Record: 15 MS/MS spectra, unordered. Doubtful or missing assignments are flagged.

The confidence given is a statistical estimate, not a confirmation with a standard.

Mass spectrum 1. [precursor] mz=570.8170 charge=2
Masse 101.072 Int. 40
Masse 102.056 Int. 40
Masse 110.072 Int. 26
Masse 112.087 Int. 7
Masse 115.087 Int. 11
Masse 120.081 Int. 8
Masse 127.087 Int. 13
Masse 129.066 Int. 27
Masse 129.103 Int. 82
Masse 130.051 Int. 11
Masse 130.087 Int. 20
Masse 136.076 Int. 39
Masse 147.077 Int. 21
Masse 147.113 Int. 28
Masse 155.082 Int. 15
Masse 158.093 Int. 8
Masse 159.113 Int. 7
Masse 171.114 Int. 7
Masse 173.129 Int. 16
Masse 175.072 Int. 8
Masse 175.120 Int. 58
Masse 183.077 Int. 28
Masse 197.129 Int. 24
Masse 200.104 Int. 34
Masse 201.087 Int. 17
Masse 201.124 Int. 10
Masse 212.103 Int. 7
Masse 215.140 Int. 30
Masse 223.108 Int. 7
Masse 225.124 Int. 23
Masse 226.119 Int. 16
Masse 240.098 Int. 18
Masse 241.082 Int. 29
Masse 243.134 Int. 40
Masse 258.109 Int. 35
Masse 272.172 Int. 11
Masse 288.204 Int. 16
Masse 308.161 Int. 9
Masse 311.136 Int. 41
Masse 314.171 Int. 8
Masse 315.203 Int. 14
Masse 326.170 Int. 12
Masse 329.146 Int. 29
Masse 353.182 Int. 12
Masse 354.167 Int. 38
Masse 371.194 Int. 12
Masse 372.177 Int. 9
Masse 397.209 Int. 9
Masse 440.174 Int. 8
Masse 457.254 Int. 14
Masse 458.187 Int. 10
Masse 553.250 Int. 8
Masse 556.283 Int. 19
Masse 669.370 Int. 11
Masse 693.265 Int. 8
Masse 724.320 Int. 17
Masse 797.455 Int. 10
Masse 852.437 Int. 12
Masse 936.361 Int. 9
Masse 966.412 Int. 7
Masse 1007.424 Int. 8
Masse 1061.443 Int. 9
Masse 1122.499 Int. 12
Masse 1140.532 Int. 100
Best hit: QELTLSPGPAK, probability 50%
Matched peaks: 147.11 -> y1 | 315.20 -> y3 | 258.11 -> b2 | 371.19 -> b3 | 129.10 -> y1-18 | 130.09 -> y1-17 | 201.12 -> y2-17 | 240.10 -> b2-18 | 241.08 -> b2-17 | 353.18 -> b3-18 | 354.17 -> b3-17 | 101.07 -> a1 | 102.06 -> Imm-E

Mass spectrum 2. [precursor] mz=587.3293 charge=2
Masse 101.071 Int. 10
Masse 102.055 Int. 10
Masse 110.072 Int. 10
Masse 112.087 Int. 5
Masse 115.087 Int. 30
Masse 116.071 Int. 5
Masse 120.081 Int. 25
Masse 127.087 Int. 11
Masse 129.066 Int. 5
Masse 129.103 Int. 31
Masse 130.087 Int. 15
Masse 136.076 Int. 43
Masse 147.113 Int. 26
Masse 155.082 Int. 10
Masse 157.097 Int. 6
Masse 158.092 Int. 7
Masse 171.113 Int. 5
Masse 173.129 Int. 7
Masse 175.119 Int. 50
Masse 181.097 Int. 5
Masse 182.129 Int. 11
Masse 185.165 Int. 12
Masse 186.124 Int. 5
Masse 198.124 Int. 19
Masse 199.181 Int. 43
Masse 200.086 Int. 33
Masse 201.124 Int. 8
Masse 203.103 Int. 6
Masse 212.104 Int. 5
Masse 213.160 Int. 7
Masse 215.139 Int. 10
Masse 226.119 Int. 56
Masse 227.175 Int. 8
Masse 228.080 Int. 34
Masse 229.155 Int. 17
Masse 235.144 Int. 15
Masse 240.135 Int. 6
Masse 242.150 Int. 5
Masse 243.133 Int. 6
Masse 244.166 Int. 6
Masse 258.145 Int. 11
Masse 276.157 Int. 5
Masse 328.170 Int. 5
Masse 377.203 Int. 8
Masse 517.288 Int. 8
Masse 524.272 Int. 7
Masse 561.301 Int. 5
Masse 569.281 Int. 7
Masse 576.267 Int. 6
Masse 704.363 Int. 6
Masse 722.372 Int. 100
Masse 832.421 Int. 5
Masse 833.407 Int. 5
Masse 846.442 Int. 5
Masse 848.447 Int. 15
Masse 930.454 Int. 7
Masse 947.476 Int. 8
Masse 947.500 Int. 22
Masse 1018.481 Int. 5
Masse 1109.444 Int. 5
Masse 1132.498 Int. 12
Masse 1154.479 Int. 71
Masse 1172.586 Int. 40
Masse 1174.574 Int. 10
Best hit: no peptide assigned

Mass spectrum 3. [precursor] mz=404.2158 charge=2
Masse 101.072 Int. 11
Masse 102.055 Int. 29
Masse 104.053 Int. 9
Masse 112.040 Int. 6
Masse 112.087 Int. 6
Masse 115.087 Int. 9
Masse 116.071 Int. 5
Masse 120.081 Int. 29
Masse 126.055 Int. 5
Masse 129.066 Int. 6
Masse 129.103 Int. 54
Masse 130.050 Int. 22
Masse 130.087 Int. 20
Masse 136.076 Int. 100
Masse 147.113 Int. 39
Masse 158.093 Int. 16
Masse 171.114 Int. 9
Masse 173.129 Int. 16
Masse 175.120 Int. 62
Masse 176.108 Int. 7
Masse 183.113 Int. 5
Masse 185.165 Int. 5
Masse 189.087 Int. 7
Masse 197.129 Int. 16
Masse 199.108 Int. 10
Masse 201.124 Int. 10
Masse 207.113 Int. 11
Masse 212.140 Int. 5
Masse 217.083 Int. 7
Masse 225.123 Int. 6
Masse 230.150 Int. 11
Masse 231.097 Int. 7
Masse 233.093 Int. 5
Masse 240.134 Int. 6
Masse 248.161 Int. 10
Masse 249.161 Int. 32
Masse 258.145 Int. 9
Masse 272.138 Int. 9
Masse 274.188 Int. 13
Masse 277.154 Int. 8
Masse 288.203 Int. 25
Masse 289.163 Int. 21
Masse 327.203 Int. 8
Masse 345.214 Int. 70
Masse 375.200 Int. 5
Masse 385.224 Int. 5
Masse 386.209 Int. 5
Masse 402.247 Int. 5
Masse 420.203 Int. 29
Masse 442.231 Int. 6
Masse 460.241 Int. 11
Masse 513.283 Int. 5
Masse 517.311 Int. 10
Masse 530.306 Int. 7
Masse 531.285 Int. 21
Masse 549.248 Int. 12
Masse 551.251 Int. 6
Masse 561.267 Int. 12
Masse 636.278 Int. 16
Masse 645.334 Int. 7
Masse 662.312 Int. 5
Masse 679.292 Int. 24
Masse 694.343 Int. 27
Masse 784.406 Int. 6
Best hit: IYADPTK, probability 95%
Mods: none
Bond coverage: 6 of 6
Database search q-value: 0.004
Order taken from the database: none
Matched peaks: 147.11 -> y1 | 248.16 -> y2 | 345.21 -> y3 | 460.24 -> y4 | 694.34 -> y6 | 277.15 -> b2 | 129.10 -> y1-18 | 130.09 -> y1-17 | 230.15 -> y2-18 | 327.20 -> y3-18 | 442.23 -> y4-18 | 249.16 -> a2 | 136.08 -> Imm-Y

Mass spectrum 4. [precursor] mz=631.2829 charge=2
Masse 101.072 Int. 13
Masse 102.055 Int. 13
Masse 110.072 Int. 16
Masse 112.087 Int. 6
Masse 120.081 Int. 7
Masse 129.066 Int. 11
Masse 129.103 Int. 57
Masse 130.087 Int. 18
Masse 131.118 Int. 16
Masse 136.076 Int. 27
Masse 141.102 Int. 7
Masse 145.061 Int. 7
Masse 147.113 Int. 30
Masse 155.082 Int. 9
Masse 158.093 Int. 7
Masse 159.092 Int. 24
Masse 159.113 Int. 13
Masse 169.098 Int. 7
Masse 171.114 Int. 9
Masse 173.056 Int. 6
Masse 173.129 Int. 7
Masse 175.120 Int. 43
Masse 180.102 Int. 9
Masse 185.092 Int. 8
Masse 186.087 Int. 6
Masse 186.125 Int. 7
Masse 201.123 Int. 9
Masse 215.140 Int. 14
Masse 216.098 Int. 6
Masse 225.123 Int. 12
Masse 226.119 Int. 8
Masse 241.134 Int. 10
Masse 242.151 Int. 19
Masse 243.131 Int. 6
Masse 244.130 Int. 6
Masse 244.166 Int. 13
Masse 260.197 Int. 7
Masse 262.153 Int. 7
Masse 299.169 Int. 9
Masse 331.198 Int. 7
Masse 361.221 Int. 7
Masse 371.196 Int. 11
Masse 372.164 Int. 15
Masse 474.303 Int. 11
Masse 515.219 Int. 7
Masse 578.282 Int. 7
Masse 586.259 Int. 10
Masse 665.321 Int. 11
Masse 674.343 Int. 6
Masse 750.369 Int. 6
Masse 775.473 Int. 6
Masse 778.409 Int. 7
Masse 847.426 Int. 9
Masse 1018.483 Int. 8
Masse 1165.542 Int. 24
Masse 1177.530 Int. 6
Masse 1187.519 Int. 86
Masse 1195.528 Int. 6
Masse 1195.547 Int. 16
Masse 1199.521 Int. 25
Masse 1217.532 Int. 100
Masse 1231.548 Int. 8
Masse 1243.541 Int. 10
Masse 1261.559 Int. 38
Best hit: not identified

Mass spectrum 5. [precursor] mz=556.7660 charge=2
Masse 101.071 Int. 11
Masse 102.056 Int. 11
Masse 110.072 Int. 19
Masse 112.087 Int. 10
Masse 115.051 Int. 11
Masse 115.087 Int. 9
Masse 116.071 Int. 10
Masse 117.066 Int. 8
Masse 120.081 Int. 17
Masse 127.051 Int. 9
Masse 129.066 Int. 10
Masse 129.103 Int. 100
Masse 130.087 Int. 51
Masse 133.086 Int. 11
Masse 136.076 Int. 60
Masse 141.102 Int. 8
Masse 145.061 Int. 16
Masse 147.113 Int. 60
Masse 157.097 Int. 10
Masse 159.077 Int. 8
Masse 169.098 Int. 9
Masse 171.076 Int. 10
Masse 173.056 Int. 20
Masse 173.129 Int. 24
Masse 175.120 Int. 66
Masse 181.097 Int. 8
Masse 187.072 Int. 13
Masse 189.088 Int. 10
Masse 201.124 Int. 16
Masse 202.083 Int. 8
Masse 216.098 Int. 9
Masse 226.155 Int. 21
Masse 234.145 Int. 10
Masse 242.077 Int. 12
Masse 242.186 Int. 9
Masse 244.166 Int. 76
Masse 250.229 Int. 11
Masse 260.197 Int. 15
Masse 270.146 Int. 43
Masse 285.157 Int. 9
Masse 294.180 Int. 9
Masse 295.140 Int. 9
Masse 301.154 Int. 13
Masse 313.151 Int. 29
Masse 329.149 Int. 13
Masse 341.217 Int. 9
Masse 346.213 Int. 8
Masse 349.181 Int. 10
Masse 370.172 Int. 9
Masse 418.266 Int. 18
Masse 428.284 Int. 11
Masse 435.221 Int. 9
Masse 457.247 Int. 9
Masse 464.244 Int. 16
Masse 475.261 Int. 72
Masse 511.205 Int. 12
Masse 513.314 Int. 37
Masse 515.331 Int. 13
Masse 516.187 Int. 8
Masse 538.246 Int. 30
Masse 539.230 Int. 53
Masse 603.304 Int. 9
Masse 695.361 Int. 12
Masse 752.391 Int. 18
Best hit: no peptide assigned

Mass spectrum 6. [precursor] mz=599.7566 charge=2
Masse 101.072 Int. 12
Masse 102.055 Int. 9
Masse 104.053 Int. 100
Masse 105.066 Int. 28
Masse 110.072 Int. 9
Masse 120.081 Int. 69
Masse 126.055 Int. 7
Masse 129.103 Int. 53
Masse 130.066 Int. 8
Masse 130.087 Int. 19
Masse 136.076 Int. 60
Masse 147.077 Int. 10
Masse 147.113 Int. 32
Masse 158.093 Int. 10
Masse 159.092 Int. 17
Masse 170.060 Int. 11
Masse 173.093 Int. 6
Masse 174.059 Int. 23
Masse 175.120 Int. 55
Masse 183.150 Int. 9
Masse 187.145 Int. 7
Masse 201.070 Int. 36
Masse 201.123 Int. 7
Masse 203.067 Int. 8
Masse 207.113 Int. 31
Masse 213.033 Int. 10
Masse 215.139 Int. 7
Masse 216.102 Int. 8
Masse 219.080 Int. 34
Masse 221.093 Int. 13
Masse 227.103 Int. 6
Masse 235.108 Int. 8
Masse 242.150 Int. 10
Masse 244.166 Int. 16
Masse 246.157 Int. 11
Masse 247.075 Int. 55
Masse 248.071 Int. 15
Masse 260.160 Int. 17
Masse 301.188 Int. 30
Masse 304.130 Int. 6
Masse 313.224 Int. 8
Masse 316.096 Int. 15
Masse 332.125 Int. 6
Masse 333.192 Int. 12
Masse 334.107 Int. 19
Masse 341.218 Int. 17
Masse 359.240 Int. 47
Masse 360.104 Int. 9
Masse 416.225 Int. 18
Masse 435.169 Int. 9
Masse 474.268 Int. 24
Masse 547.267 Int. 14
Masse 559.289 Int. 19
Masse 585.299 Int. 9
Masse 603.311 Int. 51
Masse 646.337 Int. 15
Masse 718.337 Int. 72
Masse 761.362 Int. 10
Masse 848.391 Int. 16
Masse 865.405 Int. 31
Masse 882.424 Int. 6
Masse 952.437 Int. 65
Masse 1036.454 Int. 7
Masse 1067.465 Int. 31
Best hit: no reliable match

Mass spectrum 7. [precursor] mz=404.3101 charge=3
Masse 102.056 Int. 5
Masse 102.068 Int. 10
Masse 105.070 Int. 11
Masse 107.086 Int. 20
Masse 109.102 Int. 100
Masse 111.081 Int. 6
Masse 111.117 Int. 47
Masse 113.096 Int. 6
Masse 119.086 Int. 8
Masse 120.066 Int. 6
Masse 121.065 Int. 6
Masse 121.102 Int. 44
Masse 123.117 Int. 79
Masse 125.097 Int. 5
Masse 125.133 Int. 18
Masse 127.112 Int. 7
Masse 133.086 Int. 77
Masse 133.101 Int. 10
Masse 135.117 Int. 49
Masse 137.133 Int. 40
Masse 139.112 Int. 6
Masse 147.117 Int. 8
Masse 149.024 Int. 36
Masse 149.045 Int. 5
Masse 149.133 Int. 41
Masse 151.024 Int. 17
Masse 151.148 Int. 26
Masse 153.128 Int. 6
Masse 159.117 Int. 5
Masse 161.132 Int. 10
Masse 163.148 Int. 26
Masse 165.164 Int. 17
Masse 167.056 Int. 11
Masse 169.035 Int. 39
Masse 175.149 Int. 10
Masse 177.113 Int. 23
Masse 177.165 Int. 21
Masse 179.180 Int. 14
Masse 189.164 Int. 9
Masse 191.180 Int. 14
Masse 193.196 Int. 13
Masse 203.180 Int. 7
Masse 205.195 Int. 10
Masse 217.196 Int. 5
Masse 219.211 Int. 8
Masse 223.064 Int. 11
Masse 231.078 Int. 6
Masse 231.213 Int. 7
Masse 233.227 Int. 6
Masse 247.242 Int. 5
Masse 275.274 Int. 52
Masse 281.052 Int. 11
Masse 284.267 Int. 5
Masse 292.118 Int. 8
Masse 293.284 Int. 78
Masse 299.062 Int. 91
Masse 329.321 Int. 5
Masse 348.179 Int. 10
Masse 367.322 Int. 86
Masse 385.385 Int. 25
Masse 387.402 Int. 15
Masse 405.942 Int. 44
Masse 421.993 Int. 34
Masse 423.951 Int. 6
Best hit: unassigned

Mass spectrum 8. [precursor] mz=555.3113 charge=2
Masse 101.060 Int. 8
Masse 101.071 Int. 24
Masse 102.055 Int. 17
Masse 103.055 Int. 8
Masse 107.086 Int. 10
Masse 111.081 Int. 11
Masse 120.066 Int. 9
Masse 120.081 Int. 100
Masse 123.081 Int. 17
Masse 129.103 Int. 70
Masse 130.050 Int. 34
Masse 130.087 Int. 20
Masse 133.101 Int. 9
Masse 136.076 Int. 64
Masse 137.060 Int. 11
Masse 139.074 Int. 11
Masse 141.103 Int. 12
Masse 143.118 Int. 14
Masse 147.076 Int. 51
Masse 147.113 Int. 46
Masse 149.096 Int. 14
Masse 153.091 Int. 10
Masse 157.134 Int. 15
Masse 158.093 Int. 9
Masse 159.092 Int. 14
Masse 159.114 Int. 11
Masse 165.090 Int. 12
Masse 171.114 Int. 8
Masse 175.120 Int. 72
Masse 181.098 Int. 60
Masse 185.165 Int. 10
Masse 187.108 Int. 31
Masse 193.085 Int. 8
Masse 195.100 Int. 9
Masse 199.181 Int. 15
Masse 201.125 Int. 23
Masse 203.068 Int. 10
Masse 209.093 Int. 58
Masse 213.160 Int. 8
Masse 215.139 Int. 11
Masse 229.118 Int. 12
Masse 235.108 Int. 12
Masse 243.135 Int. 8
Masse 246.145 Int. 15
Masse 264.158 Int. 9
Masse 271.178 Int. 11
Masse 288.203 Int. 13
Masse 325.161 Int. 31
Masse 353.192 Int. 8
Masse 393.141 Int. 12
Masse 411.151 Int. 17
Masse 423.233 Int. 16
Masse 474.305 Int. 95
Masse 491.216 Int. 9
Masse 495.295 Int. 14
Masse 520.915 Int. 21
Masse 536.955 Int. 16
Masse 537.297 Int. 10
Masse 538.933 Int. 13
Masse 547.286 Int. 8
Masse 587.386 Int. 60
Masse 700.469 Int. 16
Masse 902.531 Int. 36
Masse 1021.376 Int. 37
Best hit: no peptide assigned

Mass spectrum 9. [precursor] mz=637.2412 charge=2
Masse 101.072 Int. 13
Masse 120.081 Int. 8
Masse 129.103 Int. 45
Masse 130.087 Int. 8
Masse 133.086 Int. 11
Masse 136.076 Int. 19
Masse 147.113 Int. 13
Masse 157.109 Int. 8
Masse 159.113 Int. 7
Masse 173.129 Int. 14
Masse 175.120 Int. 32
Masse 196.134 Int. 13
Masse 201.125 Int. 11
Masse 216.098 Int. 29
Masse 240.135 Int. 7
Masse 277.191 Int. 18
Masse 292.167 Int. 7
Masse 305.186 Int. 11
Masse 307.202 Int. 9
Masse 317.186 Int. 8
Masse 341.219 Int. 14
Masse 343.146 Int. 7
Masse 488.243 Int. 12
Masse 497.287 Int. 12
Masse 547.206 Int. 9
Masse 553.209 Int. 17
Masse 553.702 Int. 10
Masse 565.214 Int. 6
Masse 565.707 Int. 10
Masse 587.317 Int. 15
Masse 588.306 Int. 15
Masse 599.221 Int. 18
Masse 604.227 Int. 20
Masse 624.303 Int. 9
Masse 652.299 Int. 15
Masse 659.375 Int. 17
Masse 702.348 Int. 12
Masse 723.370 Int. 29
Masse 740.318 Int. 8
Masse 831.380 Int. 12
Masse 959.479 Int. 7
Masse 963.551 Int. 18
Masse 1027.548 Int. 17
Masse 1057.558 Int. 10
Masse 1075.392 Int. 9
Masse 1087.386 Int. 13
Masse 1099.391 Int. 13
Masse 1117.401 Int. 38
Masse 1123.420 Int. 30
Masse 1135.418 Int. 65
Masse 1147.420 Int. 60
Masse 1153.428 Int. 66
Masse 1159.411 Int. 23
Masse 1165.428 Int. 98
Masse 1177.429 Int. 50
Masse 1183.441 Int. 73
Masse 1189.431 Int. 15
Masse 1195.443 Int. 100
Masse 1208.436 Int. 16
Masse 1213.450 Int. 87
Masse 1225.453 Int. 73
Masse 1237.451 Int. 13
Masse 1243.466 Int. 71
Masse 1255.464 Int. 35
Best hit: not identified

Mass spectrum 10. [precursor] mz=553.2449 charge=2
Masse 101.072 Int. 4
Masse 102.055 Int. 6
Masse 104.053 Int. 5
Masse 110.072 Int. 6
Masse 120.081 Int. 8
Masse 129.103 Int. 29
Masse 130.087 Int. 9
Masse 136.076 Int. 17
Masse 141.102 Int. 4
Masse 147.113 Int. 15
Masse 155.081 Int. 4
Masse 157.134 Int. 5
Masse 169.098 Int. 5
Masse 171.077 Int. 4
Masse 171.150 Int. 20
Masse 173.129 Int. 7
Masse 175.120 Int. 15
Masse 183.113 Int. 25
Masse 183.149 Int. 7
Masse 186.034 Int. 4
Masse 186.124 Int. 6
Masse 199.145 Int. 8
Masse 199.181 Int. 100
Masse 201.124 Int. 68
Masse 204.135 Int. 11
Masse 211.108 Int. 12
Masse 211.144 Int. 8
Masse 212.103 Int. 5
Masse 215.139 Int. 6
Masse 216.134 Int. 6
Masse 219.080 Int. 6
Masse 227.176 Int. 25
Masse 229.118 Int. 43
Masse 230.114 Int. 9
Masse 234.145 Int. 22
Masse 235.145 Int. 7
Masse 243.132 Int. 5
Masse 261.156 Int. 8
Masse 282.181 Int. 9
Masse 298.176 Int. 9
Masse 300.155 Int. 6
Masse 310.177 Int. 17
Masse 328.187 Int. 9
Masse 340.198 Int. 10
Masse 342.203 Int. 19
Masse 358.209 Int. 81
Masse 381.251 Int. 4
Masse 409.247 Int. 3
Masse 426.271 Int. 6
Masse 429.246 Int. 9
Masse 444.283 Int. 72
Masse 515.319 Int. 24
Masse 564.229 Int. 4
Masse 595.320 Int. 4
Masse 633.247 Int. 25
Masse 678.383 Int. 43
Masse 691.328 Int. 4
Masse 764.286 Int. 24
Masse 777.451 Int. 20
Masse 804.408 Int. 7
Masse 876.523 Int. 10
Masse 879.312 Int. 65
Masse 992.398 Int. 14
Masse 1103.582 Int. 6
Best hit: unassigned

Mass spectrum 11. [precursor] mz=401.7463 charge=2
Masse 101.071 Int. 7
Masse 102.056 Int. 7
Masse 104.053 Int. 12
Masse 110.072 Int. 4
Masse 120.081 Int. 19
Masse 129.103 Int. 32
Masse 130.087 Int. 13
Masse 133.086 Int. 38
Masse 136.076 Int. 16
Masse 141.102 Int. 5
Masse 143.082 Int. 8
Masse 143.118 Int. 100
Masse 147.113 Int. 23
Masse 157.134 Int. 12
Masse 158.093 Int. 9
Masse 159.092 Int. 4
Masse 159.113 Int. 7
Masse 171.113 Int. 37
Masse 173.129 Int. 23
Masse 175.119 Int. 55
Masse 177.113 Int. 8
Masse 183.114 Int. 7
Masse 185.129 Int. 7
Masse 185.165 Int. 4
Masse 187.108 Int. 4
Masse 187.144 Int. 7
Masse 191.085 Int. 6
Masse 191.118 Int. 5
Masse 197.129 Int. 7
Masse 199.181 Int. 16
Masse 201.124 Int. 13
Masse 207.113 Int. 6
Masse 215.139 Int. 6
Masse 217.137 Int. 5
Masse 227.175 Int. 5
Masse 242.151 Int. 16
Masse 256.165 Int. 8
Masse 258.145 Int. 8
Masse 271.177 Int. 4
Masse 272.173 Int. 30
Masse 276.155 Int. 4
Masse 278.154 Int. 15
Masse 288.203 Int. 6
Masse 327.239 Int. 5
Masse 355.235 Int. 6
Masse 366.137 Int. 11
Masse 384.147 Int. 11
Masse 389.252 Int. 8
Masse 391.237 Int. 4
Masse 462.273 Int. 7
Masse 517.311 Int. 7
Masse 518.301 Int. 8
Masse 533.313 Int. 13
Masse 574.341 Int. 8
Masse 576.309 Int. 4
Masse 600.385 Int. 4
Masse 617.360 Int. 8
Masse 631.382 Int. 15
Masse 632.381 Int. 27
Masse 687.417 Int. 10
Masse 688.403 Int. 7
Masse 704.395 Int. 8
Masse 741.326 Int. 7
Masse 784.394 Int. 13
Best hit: AVVAALMK, probability 95%
Mods: none
Bond coverage: 6 of 7
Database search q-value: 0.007
Order taken from the database: A1-V2
Matched peaks: 147.11 -> y1 | 278.15 -> y2 | 391.24 -> y3 | 462.27 -> y4 | 533.31 -> y5 | 632.38 -> y6 | 171.11 -> b2 | 129.10 -> y1-18 | 130.09 -> y1-17 | 143.12 -> a2 | 242.15 -> internal VAA | 256.17 -> internal AAL | 355.24 -> internal VAAL | 104.05 -> Imm-M

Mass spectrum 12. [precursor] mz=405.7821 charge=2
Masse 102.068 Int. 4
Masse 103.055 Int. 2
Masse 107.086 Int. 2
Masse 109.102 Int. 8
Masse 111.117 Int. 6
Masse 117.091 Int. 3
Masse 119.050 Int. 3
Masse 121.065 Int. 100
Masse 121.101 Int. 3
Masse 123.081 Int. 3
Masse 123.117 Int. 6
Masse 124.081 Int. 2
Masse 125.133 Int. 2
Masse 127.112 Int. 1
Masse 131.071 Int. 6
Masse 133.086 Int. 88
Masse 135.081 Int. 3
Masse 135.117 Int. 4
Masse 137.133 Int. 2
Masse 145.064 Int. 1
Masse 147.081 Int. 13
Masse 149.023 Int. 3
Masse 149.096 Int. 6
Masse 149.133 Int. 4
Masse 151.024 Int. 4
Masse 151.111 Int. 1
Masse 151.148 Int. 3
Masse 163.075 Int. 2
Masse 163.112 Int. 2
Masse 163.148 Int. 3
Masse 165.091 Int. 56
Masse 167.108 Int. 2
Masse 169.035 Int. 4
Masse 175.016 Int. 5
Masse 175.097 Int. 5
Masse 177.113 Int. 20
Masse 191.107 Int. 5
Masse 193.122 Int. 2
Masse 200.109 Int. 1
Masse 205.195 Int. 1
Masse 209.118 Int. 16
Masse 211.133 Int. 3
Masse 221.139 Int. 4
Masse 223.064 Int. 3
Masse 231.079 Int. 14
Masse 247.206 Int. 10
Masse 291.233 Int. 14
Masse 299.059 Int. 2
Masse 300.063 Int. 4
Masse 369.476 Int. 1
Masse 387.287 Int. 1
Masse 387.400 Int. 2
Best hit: no confident match

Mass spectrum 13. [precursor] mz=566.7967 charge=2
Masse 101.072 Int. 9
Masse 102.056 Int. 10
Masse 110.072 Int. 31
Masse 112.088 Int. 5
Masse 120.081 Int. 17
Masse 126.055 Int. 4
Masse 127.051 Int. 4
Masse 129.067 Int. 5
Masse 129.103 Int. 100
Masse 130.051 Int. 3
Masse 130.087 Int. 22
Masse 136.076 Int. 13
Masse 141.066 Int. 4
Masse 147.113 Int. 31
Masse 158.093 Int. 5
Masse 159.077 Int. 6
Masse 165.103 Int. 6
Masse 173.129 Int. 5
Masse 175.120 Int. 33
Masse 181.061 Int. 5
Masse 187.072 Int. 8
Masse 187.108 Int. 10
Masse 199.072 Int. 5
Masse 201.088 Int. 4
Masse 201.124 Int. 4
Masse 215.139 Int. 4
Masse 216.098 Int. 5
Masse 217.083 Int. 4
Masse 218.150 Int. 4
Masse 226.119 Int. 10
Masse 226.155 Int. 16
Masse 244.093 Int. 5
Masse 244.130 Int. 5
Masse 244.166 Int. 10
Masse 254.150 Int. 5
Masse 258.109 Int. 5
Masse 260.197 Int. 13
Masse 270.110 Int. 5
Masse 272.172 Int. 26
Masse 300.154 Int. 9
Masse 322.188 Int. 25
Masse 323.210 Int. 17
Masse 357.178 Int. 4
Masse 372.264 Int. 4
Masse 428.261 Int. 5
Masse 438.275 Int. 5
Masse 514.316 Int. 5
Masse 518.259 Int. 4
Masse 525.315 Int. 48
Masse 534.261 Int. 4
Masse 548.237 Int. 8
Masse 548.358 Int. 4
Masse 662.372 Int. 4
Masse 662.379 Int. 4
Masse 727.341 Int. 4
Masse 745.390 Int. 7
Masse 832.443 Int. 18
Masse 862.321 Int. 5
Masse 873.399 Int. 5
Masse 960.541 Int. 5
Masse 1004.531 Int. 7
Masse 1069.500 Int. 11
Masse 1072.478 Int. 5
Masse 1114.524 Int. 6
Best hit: GDKSELNEIK, probability 75%
Matched peaks: 147.11 -> y1 | 260.20 -> y2 | 832.44 -> y7 | 960.54 -> y8 | 873.40 -> b8 | 129.10 -> y1-18 | 130.09 -> y1-17 | 102.06 -> Imm-E

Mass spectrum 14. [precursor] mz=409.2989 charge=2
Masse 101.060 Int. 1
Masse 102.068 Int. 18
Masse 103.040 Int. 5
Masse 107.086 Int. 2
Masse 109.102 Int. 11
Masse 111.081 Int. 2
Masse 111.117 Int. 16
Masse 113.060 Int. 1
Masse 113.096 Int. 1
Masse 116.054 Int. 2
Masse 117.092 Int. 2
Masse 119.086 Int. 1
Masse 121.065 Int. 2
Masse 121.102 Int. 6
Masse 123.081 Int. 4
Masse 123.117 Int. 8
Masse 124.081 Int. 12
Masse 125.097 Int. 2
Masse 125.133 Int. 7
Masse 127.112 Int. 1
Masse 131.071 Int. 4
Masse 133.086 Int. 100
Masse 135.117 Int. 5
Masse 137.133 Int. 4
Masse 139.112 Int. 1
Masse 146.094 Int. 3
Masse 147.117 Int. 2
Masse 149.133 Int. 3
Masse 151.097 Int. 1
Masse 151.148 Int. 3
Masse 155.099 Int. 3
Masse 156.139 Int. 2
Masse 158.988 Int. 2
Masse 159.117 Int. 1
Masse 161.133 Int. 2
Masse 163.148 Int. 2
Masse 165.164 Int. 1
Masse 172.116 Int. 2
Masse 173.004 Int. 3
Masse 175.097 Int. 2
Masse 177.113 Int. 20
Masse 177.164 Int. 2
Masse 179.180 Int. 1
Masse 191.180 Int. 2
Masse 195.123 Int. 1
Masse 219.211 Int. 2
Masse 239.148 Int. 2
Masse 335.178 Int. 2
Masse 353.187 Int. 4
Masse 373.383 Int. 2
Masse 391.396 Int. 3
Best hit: unassigned

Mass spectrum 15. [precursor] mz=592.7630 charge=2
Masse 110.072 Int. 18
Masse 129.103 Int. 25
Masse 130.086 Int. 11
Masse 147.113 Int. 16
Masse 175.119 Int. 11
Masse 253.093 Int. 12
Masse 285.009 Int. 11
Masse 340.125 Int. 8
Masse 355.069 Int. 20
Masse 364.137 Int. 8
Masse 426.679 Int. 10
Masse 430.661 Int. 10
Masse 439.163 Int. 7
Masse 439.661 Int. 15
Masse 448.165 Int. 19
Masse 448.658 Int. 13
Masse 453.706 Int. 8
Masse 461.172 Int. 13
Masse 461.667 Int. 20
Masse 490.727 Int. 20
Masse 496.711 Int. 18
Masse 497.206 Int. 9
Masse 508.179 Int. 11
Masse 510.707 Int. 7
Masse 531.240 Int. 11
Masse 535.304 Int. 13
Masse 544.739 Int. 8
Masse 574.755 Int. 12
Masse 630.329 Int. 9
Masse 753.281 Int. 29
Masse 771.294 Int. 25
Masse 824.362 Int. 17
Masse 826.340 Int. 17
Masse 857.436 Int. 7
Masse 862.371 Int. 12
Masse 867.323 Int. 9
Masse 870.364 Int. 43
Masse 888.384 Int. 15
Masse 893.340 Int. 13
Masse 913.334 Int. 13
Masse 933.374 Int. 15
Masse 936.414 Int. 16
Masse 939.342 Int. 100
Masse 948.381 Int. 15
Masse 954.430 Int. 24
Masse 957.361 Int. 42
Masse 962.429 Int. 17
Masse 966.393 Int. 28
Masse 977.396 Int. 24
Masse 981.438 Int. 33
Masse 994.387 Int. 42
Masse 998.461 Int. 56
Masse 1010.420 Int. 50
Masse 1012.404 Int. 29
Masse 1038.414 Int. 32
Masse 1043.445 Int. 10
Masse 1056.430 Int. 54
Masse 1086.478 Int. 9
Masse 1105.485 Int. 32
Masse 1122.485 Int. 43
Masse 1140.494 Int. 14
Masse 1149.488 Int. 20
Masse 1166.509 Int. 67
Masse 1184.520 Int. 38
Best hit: unidentified

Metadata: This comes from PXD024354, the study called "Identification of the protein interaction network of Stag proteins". Sample origin: Homo sapiens. The study maps chromatin-bound STAG1 (SA1) interaction partners in HCT116 cells with and without acute auxin-induced RAD21 (cohesin) degradation. SA1 immunoprecipitations from untreated, auxin-treated, control siRNA and SA1 siRNA cells, plus IgG mock pulldowns, were compared by label-free quantification in three biological replicates. Digestion was done with trypsin. Run on Q Exactive. Where isotope peaks gave a fragment's charge, it was converted to its singly charged m/z.